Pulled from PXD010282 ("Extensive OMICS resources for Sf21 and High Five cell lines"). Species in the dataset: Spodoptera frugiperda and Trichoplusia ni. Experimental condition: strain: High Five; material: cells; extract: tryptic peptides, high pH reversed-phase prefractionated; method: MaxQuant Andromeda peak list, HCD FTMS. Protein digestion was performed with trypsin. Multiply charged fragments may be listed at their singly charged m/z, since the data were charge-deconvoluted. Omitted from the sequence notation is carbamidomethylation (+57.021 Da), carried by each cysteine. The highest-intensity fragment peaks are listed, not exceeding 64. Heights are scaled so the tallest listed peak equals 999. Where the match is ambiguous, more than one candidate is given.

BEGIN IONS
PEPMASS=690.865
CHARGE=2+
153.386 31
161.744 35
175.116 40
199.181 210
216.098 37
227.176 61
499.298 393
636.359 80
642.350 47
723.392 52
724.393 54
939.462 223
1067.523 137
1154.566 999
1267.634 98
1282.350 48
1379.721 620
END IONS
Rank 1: ILSGASESHPNIR, probability 99%
Chemical formula: C58H97N19O20
Calculated mass: 1379.7157 Da
Matched intensity: 74%
Backbone bonds with an ion: 8 of 12
From protein: WD repeat-containing protein 44 (LOC113496339, A0A7E5VSN2)
Taxon: Trichoplusia ni
Precursor neutral mass: 1379.715 Da
Order taken from the database: G4-A5, S6-E7, P10-I12
Identified fragments: 175.116 = y1; 499.298 = y4; 636.359 = y5; 723.392 = y6; 939.462 = y8; 1067.523 = y10; 1154.566 = y11; 1267.634 = y12; 227.176 = b2; 199.181 = a2; 216.098 = int. SGA